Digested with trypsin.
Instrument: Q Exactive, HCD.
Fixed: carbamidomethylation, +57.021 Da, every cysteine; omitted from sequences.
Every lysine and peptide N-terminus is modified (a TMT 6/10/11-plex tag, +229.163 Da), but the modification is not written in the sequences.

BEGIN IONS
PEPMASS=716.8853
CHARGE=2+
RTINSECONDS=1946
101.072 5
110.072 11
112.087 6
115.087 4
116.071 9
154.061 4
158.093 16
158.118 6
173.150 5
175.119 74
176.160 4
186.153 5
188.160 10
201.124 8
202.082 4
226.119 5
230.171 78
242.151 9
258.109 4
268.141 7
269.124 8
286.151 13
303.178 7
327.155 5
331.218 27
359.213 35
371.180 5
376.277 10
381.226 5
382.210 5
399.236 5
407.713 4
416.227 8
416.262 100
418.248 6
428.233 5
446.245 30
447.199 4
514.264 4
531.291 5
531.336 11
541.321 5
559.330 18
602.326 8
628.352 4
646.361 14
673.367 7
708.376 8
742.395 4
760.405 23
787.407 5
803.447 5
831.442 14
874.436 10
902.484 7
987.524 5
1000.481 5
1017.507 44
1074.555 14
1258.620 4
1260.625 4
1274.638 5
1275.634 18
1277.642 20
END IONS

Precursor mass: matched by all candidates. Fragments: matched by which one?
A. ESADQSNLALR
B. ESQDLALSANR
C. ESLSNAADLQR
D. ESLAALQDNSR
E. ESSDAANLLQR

Final answer: C, ESLSNAADLQR. Per candidate, the matched b and y ions number 5 for A, 5 for B, 18 for C, 7 for D and 8 for E.

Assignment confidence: secure, 99%
Peak identities:
101.072 imm. Q
112.087 imm. R-NH3
158.093 y1-NH3
175.119 y1
201.124 int. SL
202.082 int. SN
230.171 whole tag
242.151 int. LQ
258.109 int. AAD
286.151 y2-NH3
303.178 y2
331.218 a1
359.213 b1
399.236 y3-NH3
416.262 y3
418.248 a2
428.233 b2-H2O
446.245 b2
514.264 y4-NH3
531.291 y4
531.336 a3
541.321 b3-H2O
559.330 b3
602.326 y5
628.352 b4-H2O
646.361 b4
673.367 y6
708.376 parent-NH3(2+)
742.395 b5-H2O
760.405 b5
787.407 y7
803.447 a6
831.442 b6
874.436 y8
902.484 b7
987.524 y9
1000.481 b8-NH3
1017.507 b8
1074.555 y10